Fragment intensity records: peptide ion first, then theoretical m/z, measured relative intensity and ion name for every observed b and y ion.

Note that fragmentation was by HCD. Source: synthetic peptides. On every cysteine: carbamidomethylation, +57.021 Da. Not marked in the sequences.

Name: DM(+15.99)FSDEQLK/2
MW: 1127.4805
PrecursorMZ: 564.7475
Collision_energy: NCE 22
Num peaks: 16
147.113 11 y1
260.197 6 y2
263.070 73 b2
388.255 3 y3
410.138 17 b3
433.716 2 y7++
497.170 4 b4
507.234 9 y8++
517.298 7 y4
612.197 2 b5
632.325 13 y5
719.357 46 y6
741.240 1 b6
866.425 100 y7
869.298 2 b7
982.382 4 b8

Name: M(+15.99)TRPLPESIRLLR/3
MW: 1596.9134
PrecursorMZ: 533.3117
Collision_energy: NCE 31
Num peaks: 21
175.119 36 y1
249.090 4 b2
279.198 2 y4++
288.203 3 y2
308.168 4 b5++
335.740 3 y5++
356.694 3 b6++
379.256 100 y6++
401.287 9 y3
405.191 7 b3
421.215 3 b7++
464.731 1 b8++
492.303 20 y8++
548.846 3 y9++
597.372 72 y10++
599.324 7 b10++
615.328 22 b5
655.866 4 b11++
712.408 18 b12++
841.424 19 b7
928.456 2 b8

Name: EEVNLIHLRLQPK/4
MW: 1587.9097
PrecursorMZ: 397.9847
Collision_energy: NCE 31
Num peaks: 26
147.113 5 y1
244.166 41 y2
259.092 3 b2
297.856 6 y7+++
321.208 2 y5++
335.550 4 y8+++
358.161 1 b3
372.224 1 y3
373.245 6 y9+++
377.750 12 y6++
411.259 3 y10+++
444.282 1 y11+++
446.280 100 y7++
472.204 1 b4
485.308 3 y4
487.296 1 y12+++
502.822 62 y8++
559.364 29 y9++
585.288 1 b5
616.385 31 y10++
641.409 6 y5
665.919 1 y11++
730.441 1 y12++
754.493 14 y6
891.552 9 y7
1004.636 3 y8

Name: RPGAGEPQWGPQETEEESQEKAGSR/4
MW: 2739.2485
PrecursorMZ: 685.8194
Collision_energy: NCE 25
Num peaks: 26
175.119 5 y1
254.161 3 b2
333.172 4 b7++
390.210 6 y4
397.201 18 b8++
431.723 4 y8++
490.241 28 b9++
496.244 3 y9++
518.752 44 b10++
560.765 7 y10++
568.284 58 b6
568.927 76 y15+++
587.934 43 y16+++
625.286 7 y11++
631.307 5 b12++
649.961 42 y17+++
675.810 28 y12++
724.998 20 y19+++
740.332 22 y13++
793.395 67 b8
804.361 10 y14++
852.887 98 y15++
881.398 100 y16++
974.438 49 y17++
979.474 24 b9
1036.496 19 b10

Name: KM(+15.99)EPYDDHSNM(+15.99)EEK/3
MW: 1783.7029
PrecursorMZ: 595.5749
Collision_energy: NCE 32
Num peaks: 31
147.113 35 y1
276.155 37 y2
377.158 2 y6++
405.180 19 b3
445.687 30 y7++
502.233 4 b4
503.201 57 y8++
516.708 11 b8++
552.233 6 y4
560.224 8 b9++
560.714 12 y9++
617.246 14 b10++
642.246 10 y10++
665.296 3 b5
666.276 16 y5
690.763 100 b11++
690.772 100 y11++
753.308 53 y6
755.285 36 b12++
755.294 36 y12++
780.323 23 b6
819.806 13 b13++
828.811 27 y13++
890.367 9 y7
895.350 22 b7
1005.394 6 y8
1032.409 2 b8
1120.421 6 y9
1283.484 4 y10
1380.520 7 b11
1380.537 7 y11

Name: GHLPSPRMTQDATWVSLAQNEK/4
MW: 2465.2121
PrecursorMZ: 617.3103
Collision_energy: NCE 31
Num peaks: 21
147.113 22 y1
195.088 42 b2
308.172 65 b3
351.693 4 y6++
390.198 16 y3
395.209 4 y7++
444.743 4 y8++
489.253 5 b9++
518.257 14 y4
589.294 68 y5
610.796 16 b11++
646.314 32 b12++
696.838 66 b13++
702.378 31 y6
720.357 5 y19+++
789.410 100 y7
789.878 15 b14++
839.412 7 b15++
876.451 11 b8
888.479 23 y8
1392.669 8 b13

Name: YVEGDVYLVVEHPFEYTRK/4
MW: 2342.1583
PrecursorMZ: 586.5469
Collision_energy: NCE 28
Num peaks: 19
147.113 9 y1
263.139 15 b2
392.182 5 b3
468.914 7 y11+++
470.748 4 y7++
506.609 18 y12+++
539.277 13 y8++
560.963 5 y13+++
564.230 15 b5
603.799 13 y9++
653.333 69 y10++
663.298 24 b6
702.867 100 y11++
759.409 70 y12++
826.362 20 b7
840.941 16 y13++
939.446 9 b8
940.489 21 y7
1077.548 5 y8

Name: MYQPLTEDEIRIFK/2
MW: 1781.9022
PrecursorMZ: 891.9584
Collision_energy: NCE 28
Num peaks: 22
147.113 3 y1
294.181 5 y2
295.111 17 b2
407.265 2 y3
423.170 27 b3
563.366 5 y4
632.351 2 y10++
633.307 2 b5
676.450 3 y5
680.877 65 y11++
744.906 15 y12++
805.493 6 y6
826.438 7 y13++
863.397 6 b7
920.520 7 y7
1049.563 10 y8
1150.610 19 y9
1263.694 5 y10
1360.747 100 y11
1488.806 3 y12
1489.736 4 b12
1636.804 3 b13

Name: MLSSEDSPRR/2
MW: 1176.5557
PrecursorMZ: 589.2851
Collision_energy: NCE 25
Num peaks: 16
175.119 16 y1
245.132 12 b2
315.670 5 y5++
332.164 4 b3
419.196 2 b4
423.707 1 y7++
428.273 4 y3
467.223 14 y8++
515.305 100 y4
523.765 5 y9++
548.238 4 b5
630.332 9 y5
663.265 62 b6
846.406 3 y7
933.438 8 y8
1003.451 11 b9

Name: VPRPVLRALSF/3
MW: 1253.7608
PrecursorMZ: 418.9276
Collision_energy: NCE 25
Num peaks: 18
166.086 18 y1
197.128 1 b2
225.645 1 b4++
253.118 5 y2
275.179 1 b5++
353.230 1 b3
366.202 1 y3
409.772 1 b7++
445.290 3 b8++
450.282 1 b4
501.832 18 b9++
529.827 3 y9++
545.348 49 b10++
549.351 1 b5
578.353 100 y10++
593.341 1 y5
706.425 1 y6
902.546 2 y8

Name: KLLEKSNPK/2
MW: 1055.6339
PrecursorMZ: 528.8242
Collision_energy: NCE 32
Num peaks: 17
147.113 13 y1
242.186 15 b2
244.166 55 y2
355.270 8 b3
358.208 7 y3
408.235 17 y7++
445.241 18 y4
455.771 4 b8++
464.777 22 y8++
484.313 6 b4
573.336 23 y5
612.408 4 b5
702.378 40 y6
813.483 16 b7
815.462 100 y7
910.536 5 b8
928.546 51 y8

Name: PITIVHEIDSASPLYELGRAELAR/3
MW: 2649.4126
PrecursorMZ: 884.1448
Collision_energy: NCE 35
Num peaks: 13
175.119 100 y1
211.144 94 b2
312.192 87 b3
359.240 12 y3
425.276 38 b4
524.344 21 b5
632.333 11 b12++
816.939 56 y15++
874.452 34 y16++
930.994 30 y17++
995.516 43 y18++
1064.045 45 y19++
1113.579 28 y20++

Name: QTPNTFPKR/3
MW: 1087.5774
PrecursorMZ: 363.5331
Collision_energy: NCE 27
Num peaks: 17
175.119 19 y1
200.637 13 y3++
230.114 4 b2
274.171 4 y4++
303.214 5 y2
324.695 7 y5++
381.716 22 y6++
400.267 100 y3
430.243 81 y7++
441.209 1 b4
457.740 1 b8++
480.767 5 y8++
542.257 1 b5
547.335 20 y4
648.383 25 y5
762.426 20 y6
859.478 1 y7